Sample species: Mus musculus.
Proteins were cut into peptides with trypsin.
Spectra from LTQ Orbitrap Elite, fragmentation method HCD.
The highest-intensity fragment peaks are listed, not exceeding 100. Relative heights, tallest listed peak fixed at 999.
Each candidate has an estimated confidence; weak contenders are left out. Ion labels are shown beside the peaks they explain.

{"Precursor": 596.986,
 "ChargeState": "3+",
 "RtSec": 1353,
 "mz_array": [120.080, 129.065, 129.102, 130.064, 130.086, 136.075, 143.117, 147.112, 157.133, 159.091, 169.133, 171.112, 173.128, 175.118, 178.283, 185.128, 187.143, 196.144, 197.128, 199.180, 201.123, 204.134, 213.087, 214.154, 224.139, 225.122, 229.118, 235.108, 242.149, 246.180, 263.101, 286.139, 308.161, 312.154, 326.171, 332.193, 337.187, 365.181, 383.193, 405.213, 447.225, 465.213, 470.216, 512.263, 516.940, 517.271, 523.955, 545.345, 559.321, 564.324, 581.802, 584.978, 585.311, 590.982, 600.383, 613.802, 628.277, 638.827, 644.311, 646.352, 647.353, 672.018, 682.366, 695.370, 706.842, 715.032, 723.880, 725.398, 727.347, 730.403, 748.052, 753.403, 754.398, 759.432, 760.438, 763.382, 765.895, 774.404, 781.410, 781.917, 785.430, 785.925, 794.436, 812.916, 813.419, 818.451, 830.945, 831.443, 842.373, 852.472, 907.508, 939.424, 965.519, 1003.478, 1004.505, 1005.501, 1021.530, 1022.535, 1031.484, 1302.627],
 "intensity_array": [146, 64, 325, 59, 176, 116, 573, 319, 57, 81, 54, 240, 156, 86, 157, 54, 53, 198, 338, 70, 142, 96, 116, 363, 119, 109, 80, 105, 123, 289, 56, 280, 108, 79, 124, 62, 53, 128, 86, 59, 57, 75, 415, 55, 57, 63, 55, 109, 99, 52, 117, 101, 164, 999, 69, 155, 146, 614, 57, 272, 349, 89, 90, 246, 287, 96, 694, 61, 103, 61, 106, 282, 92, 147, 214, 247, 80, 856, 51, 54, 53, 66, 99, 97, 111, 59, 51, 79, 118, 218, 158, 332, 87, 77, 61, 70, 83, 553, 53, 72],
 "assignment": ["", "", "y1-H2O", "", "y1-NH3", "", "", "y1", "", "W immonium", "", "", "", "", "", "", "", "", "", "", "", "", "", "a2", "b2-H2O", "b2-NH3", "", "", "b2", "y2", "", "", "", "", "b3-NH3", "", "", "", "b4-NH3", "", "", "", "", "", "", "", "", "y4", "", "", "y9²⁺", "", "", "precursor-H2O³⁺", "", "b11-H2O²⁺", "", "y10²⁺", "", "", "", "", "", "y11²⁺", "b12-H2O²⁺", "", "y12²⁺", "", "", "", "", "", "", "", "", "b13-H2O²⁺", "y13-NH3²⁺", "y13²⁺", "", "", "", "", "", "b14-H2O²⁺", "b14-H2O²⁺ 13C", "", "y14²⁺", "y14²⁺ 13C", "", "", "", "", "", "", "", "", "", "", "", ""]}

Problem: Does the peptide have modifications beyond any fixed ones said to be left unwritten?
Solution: The answer is yes: carbamidomethylation on C7.

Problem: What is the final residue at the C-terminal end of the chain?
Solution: Lysine, K.

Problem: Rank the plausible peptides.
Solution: QLTGLNC[Carbamidomethyl]SVRDWIVK (very strong)
Looks chimeric with: AVDFLSNLQGK, 2+, precursor 596.32. Ions: 171.112 b2; 204.134 y2; 286.139 b3; 332.193 y3; 559.321 y5; 646.352 y6; 759.432 y7; 1021.530 y9